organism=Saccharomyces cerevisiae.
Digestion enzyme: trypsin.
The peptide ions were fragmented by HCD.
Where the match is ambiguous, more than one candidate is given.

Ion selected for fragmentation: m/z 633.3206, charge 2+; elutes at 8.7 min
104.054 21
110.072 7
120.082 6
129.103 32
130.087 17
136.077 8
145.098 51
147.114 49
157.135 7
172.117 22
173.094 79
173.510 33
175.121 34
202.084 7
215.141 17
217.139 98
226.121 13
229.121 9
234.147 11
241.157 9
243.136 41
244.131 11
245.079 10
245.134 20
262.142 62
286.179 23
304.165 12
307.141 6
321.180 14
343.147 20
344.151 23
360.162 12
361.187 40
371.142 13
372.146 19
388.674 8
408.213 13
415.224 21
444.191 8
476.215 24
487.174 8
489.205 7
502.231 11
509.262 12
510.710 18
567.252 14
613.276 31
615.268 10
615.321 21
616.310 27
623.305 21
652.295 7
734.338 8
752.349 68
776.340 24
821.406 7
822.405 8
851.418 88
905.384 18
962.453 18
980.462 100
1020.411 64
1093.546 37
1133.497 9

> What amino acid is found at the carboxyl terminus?
Lysine, written K.

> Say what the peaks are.
129.103: y1-H2O; 130.087: y1-NH3; 145.098: a2; 147.114: y1; 173.094: b2; 215.141: internal-IE-CO; 229.121: internal-EV; 234.147: y2; 243.136: internal-IE; 286.179: b3; 321.180: y3; 408.213: y4; 415.224: b4; 509.262: y5; 623.305: y6; 734.338: y7-H2O; 752.349: y7; 851.418: y8; 962.453: y9-H2O; 980.462: y9; 1093.546: y10

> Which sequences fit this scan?
TAIEVENTSSSK (0.99)

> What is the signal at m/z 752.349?
The ion at m/z 752.349 is y7, corresponding to the last 7 residues (ENTSSSK), charge 1+.